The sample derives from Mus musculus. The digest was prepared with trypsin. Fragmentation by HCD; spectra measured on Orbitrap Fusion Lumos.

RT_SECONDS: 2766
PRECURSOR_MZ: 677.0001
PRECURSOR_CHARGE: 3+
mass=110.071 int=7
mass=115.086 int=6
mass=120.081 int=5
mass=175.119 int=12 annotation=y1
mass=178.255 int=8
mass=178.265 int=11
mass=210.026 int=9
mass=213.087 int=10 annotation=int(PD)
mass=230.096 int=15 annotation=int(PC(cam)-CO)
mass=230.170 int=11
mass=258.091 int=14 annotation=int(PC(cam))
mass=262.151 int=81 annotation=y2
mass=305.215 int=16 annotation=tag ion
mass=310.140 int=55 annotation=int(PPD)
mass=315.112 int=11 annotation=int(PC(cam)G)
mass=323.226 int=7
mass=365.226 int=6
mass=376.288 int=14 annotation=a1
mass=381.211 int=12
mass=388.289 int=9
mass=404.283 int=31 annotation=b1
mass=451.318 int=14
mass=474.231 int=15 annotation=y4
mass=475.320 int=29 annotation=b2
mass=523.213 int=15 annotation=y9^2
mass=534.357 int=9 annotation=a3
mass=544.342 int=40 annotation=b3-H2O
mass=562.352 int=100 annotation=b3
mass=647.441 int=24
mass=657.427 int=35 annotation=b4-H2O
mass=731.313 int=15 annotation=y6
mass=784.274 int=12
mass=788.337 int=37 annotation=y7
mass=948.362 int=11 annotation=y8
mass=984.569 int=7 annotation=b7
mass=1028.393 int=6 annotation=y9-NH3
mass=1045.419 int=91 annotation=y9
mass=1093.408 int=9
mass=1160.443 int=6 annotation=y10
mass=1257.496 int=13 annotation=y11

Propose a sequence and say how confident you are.
1. (tmtpro)-VASLPPDPC(cam)GPC(cam)PDSR	confident, 99%